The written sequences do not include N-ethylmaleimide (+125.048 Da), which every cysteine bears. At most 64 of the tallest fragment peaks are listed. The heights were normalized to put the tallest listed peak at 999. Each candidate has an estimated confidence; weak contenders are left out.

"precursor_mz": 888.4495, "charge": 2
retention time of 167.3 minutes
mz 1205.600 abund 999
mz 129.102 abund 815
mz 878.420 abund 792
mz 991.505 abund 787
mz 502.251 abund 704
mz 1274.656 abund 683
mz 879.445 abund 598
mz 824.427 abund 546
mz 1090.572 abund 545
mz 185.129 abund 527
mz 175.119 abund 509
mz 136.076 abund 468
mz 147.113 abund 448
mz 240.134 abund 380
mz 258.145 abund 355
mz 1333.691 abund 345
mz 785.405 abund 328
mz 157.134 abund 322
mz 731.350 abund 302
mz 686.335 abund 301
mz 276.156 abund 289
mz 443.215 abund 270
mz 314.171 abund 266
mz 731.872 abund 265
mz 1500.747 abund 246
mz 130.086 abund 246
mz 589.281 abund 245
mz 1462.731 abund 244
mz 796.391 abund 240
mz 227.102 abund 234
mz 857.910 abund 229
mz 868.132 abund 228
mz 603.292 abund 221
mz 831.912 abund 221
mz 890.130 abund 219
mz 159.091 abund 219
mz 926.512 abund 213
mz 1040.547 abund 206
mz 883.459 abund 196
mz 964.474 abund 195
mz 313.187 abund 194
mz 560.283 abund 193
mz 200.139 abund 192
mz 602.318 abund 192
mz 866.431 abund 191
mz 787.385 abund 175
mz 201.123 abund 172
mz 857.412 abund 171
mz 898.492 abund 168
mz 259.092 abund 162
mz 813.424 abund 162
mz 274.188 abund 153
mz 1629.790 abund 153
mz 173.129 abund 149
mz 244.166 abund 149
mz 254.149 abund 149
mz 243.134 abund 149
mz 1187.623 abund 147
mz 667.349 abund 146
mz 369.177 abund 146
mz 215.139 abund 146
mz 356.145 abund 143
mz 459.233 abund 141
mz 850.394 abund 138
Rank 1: LAEEKDVLFQSLCR
Probability correct: 0.99
Also possible: none
PTMs: only the fixed ones; Calculated monoisotopic mass: 1774.8924 Da; Share of listed intensity explained: 51%; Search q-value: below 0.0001; Source protein: FI18193p1 (spdi, Q0KHX7); Measured neutral mass: 1774.884 Da; Order not fixed by the main ion series: S11-C13
Peak identities: 175.119 = y1, 603.292 = y4, 731.350 = y5, 878.420 = y6, 991.505 = y7, 1090.572 = y8, 1205.600 = y9, 1333.691 = y10, 667.349 = y10 2+, 1462.731 = y11, 731.872 = y11 2+, 796.391 = y12 2+, 831.912 = y13 2+, 185.129 = b2, 314.171 = b3, 443.215 = b4, 686.335 = b6, 785.405 = b7, 898.492 = b8, 787.385 = y12-H2O 2+, 157.134 = a2, 879.445 = precursor-H2O 2+, 173.129 = int(SL-CO), 201.123 = int(SL), 240.134 = int(EK-H2O), 258.145 = int(EK), 259.092 = int(EE)

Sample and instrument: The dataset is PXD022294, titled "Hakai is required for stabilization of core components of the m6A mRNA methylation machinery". Species sampled: Drosophila melanogaster. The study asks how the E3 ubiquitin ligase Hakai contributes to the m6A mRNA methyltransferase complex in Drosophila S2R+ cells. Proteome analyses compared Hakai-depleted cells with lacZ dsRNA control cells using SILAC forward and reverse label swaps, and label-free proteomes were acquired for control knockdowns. Experimental condition: strain: S2R+; material: cells; genotype: control knockdown (lacZ dsRNA). For digestion, trypsin was used. Measured on Q Exactive Plus (HCD).